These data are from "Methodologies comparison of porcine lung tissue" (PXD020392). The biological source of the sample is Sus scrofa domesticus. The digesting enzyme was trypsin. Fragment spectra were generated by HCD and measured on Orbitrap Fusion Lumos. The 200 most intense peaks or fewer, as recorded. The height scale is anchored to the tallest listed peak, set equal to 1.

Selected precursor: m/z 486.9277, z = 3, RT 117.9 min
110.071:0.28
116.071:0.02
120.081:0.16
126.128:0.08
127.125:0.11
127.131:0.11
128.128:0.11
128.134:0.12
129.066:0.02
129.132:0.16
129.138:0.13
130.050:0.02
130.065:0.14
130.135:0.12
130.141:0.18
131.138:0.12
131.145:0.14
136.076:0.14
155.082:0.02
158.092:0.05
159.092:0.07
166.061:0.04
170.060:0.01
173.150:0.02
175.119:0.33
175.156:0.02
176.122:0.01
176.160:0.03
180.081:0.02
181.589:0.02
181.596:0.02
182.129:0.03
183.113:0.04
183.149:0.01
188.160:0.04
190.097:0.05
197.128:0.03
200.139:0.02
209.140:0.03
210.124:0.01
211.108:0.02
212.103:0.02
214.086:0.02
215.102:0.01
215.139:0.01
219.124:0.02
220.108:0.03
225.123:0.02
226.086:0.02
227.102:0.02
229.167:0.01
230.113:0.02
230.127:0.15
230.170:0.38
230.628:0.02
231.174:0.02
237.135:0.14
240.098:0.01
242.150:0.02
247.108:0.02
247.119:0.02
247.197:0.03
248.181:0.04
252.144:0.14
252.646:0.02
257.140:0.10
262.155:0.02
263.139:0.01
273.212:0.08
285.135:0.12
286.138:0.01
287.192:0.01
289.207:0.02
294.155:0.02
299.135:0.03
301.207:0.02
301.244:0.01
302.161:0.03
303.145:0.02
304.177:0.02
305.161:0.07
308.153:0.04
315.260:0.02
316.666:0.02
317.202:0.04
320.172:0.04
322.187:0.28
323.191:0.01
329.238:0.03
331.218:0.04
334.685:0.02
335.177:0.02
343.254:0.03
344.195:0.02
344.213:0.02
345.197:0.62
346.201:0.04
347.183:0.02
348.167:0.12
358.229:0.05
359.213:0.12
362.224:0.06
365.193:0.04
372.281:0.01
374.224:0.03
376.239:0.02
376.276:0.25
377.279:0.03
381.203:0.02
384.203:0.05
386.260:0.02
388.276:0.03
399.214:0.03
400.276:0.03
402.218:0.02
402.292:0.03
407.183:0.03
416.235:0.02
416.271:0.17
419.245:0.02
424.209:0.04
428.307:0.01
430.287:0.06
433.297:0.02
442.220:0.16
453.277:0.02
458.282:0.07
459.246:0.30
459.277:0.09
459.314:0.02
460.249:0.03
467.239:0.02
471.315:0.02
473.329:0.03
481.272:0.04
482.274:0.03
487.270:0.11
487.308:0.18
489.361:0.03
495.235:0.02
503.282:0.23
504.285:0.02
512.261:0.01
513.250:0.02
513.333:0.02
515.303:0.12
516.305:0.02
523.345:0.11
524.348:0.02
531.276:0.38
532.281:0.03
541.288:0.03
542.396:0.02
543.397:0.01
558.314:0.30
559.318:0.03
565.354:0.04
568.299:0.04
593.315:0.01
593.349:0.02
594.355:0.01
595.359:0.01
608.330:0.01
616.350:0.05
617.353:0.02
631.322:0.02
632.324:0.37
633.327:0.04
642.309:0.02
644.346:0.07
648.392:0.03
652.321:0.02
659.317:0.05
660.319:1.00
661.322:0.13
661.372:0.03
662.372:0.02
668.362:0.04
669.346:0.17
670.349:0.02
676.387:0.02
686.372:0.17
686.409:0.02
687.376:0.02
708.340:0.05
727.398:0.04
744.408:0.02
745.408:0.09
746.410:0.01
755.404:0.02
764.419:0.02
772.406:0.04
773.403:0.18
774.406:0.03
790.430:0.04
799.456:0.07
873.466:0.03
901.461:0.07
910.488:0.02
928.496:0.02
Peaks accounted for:
- y1 +R, 175.119
- y2 +F, 322.187
- y3 +H, 459.246
- y3²⁺, 230.127
- y4 +V, 558.314
- y5 +Q, 686.372
- y6 +L, 799.456
- y7 +E, 928.496
- b1 +(+229.16)-D, 345.197
- b2 +W, 531.276
- b3 +E, 660.319
- b4 +L, 773.403
- b5 +Q, 901.461
- y1-NH3, 158.092
- y2-H2O, 304.177
- y2-NH3, 305.161
- y3-NH3, 442.220
- y4-NH3, 541.288
- y5-NH3, 669.346
- y5-NH3²⁺, 335.177
- y7-H2O, 910.488
- b3-H2O, 642.309
- a1, 317.202
- a2, 503.282
- a3, 632.324
- a4, 745.408
- a5, 873.466
- int. VH-CO, 209.140
- int. VH, 237.135
- int. LQ, 242.150
- int. HF-CO, 257.140
- int. HF, 285.135
- int. QVH, 365.193
- int. VHF, 384.203
- int. QVHF, 512.261
- imm H, 110.071
- imm F, 120.081
- imm W, 159.092
- intact tag, 230.170
- tag reporter, 126.128
- tag reporter, 127.125
- tag reporter, 127.131
- tag reporter, 128.128
- tag reporter, 128.134
- tag reporter, 129.132
- tag reporter, 129.138
- tag reporter, 130.135
- tag reporter, 130.141
- tag reporter, 131.138
- tag reporter, 131.145
- y1+i, 176.122
- y3²⁺+i, 230.628
- intact tag+i, 231.174
- int. HF+i, 286.138
- y2+i, 323.191
- b1+i, 346.201
- y3+i, 460.249
- a2+i, 504.285
- b2+i, 532.281
- y4+i, 559.318
- a3+i, 633.327
- b3+i, 661.322
- y5-NH3+i, 670.349
- y5+i, 687.376
- a4+i, 746.410
- b4+i, 774.406
Match: (+229.16)-DWELQVHFR
Est. probability: 99%
PTMs: a TMT 6/10/11-plex tag on the N-terminus
Formula: C65[13C]4H100N17[15N]O17
Error: -0.4 ppm
Backbone bonds with an ion: 8 of 8
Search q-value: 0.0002
Protein: Lectin, mannose binding 2 like (LMAN2L, A0A8D0LK61)
Measured neutral mass: 1457.761 Da
Residues the ladder does not order: none